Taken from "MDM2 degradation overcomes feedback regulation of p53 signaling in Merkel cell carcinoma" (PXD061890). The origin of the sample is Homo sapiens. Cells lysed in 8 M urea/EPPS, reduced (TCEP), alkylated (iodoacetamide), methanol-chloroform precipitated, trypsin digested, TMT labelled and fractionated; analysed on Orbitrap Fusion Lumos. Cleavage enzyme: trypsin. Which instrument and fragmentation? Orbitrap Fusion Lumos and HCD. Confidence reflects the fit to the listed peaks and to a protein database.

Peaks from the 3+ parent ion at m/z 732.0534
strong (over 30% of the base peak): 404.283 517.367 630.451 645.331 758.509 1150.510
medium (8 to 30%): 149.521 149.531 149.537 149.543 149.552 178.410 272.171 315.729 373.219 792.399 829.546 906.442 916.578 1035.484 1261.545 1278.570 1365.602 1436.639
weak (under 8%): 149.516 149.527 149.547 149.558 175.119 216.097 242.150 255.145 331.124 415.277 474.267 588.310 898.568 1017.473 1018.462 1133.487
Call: (+304.21)-VLLQASQDENFGNTTPR
ID confidence: high
PTMs: a TMTpro tag on the N-terminus | Molecular formula: C88[13C]7H153N25[15N]2O32 | Intensity explained: 82% | Bond coverage: 16 of 16 | Measured neutral mass: 2193.138 Da
Peak labels:
y1 175.119
internal SQ 216.097
internal LQ 242.150
y2-NH3 255.145
y2 272.171
internal SQD 331.124
y3 373.219
b1 404.283
y4 474.267
b2 517.367
y5 588.310
b3 630.451
y6 645.331
b4 758.509
y7 792.399
b5 829.546
b6-H2O 898.568
y8 906.442
b6 916.578
y9-H2O 1017.473
y9-NH3 1018.462
y9 1035.484
y10-NH3 1133.487
y10 1150.510
y11-NH3 1261.545
y11 1278.570
y12 1365.602
y13 1436.639